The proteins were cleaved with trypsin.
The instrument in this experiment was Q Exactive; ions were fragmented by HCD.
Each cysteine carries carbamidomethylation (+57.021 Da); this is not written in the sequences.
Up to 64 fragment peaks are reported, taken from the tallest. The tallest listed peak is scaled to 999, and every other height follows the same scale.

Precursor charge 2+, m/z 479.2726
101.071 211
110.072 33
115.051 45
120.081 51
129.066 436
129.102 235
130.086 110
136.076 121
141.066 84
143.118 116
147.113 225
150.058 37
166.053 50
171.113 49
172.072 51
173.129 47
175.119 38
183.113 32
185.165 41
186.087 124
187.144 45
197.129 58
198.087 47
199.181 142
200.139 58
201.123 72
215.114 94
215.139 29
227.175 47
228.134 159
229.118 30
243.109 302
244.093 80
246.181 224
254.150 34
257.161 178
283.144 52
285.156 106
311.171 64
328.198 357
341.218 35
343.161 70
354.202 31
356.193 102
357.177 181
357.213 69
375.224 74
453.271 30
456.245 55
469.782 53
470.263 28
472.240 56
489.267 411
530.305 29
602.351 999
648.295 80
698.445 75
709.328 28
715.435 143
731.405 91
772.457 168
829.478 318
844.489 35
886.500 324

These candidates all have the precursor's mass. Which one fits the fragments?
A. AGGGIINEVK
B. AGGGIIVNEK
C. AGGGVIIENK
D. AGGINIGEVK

(A)

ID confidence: 99%
Assigned peaks: 101.071 is a2; 115.051 is int(GG); 129.066 is b2; 129.102 is y1-H2O; 130.086 is y1-NH3; 143.118 is int(GI-CO); 147.113 is y1; 171.113 is int(GI); 172.072 is int(GGG); 186.087 is b3; 199.181 is int(II-CO); 200.139 is int(IN-CO); 201.123 is int(EV-CO); 215.114 is a4; 227.175 is int(II); 228.134 is int(IN); 229.118 is int(EV); 243.109 is b4; 244.093 is int(NE); 246.181 is y2; 285.156 is int(GGGI); 328.198 is a5; 341.218 is int(IIN); 343.161 is int(NEV); 356.193 is b5; 357.177 is int(INE); 357.213 is y3-H2O; 375.224 is y3; 456.245 is int(INEV); 470.263 is prec-H2O^2; 472.240 is y4-NH3; 489.267 is y4; 602.351 is y5; 715.435 is y6; 772.457 is y7; 829.478 is y8; 886.500 is y9